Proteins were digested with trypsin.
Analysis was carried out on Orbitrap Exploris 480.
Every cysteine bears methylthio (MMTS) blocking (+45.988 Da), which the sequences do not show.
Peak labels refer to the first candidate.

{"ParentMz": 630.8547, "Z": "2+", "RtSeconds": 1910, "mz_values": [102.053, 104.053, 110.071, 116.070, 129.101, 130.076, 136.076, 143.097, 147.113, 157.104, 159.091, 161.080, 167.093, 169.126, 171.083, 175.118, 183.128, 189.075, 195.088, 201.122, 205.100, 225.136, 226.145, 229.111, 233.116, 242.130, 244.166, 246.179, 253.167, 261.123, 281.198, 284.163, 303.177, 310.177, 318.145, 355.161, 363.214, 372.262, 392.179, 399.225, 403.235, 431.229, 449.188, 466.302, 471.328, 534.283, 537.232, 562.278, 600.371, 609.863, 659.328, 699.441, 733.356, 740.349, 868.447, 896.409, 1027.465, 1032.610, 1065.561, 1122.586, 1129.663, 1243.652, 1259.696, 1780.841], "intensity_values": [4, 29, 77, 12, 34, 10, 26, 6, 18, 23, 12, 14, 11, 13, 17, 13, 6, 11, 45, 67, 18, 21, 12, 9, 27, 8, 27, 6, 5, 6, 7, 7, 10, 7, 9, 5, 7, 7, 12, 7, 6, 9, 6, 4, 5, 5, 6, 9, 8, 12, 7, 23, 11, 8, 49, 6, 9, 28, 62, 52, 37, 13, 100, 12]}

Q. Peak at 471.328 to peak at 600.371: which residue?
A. Difference 129.043, in line with glutamate (E) (residue mass 129.043).

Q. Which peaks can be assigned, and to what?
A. y1 = 147.113, y2 = 244.166, y3 = 372.262, y4 = 471.328, y5 = 600.371, y6 = 699.441, y9 = 1032.610, y10 = 1129.663, b4 = 449.188, y1-H2O = 129.101, imm M = 104.053, imm Y = 136.076

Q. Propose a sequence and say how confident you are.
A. MPYGIVEVKPK
Conf.: 0.99

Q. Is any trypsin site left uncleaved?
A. It has none.